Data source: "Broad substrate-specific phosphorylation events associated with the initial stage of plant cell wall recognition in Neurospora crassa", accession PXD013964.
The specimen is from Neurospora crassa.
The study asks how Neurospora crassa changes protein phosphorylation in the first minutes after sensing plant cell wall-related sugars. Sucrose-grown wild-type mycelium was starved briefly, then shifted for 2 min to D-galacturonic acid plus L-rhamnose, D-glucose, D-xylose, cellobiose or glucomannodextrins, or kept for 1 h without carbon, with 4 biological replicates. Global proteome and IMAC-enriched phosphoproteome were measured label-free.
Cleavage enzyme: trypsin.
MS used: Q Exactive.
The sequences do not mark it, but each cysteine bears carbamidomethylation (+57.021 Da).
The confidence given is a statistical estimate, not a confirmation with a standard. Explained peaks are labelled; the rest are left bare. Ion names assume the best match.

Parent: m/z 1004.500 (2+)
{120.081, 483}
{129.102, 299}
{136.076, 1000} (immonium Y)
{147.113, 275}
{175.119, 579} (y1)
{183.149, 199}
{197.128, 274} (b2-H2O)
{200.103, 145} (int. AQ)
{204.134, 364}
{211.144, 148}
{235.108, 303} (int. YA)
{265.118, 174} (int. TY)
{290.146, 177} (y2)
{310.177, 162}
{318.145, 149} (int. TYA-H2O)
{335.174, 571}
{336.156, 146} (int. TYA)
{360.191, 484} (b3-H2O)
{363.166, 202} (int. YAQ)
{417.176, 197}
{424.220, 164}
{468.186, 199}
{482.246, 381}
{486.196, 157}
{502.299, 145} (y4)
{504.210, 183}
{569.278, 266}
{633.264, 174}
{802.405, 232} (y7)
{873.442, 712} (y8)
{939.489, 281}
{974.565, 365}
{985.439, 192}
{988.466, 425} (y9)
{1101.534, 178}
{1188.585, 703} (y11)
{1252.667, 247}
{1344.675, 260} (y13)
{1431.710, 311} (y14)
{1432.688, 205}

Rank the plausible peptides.
LTYAQSGVSIDAGNELVDR
Conf.: 0.99

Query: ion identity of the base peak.
m/z 136.076 corresponds to immonium Y, i.e. the immonium ion of tyrosine.

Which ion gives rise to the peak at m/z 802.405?
What appears at m/z 802.405 is y7, namely the last 7 residues (GNELVDR), charge 1+.

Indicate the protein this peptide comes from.
Phosphoribosylformylglycinamidine cyclo-ligase (NCU00177, Q7RXB0), residues 436 to 454.